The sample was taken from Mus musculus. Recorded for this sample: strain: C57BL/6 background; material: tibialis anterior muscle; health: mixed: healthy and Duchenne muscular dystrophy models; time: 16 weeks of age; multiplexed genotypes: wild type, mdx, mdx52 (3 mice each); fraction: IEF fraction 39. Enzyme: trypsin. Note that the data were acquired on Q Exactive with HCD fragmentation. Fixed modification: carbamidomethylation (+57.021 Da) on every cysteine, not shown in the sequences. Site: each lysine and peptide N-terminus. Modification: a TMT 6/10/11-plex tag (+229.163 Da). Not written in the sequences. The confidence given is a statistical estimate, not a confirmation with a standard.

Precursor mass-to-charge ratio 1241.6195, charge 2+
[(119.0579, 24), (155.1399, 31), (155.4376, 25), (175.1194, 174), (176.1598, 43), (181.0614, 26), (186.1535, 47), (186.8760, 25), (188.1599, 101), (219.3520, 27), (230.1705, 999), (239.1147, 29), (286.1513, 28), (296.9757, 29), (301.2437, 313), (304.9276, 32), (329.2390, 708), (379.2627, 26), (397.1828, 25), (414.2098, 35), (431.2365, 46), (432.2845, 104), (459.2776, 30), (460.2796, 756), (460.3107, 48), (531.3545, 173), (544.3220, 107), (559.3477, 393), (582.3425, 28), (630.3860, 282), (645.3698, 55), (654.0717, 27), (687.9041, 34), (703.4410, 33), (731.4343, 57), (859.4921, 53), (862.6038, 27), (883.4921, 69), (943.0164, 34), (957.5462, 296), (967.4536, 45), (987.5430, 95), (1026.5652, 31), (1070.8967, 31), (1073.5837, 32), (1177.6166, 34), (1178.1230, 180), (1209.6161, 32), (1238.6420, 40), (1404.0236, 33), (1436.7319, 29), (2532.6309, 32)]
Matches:
- VMVATQQEM(ox)M(ox)DAQLTLQQR (firm)
PTMs: oxidation on M9 and oxidation on M10 | Formula: C99[13C]4H177N28[15N]O35S3 | Calculated monoisotopic mass: 2481.2229 Da | Backbone bonds with an ion: 12 of 18 | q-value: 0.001 | Measured neutral mass: 2481.224 Da
Ions assigned:
175.12 y1
230.17 whole tag
286.15 y2-NH3
301.24 a1
329.24 b1
414.21 y3-NH3
431.24 y3
432.28 a2
460.28 b2
531.35 a3
544.32 y4
559.35 b3
630.39 b4
645.37 y5
703.44 a5
731.43 b5
859.49 b6
957.55 y8
987.54 b7
1209.62 p-CH4SO^2